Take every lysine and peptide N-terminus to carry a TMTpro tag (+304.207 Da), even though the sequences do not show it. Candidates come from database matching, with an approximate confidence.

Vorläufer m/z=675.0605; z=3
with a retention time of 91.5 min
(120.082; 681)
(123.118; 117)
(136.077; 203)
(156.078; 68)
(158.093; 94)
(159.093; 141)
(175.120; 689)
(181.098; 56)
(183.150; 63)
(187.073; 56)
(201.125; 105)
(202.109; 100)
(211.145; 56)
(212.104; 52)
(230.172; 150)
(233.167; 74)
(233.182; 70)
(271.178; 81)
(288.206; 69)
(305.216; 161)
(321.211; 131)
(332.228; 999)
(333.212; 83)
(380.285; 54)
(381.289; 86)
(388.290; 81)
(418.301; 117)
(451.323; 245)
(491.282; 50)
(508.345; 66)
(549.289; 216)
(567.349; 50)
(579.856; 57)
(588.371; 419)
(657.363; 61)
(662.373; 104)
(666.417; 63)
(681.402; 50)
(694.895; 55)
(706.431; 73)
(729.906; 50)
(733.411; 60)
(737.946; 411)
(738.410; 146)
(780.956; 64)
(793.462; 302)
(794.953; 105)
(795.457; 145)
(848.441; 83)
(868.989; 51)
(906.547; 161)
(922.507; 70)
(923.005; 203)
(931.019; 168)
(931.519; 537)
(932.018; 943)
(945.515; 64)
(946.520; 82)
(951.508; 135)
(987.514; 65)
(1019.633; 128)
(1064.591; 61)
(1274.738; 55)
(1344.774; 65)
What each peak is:
* 175.120 = y1 +R
* 288.206 = y2 +L
* 706.431 = y6
* 793.462 = y7 +S
* 906.547 = y8 +I
* 1019.633 = y9 +L
* 588.371 = y10++ +R
* 681.402 = y12++ +AD
* 737.946 = y13++ +I
* 795.457 = y14++ +D
* 549.289 = b2 +ED
* 662.373 = b3 +I
* 733.411 = b4 +A
* 848.441 = b5 +D
* 694.895 = b10++
* 738.410 = b11++ +S
* 794.953 = b12++ +L
* 158.093 = y1-NH3
* 271.178 = y2-NH3
* 579.856 = y10-NH3++
* 1344.774 = y12-NH3
* 987.514 = b6-NH3
* 187.073 = internal AD
* 201.125 = internal IS
* 120.082 = immonium F
* 305.216 = intact tag
ID: EDIADRLISASLFLR (confidence 0.99)
Elemental formula: C84[13C]7H152N22[15N]2O27 | Calculated mass: 2022.1434 Da | Intensity explained: 44% | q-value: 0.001 | Source protein: Ras/Rap GTPase-activating protein SynGAP (Syngap1, F6SEU4) | Protein positions: 582-596

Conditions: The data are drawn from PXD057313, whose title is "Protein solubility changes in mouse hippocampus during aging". Sample species: Mus musculus. Sample details: run type: fraction series; material: hippocampus; fraction: 14. Peptides were produced with trypsin as the protease. Note that the data were acquired on Orbitrap Exploris 480 with HCD fragmentation.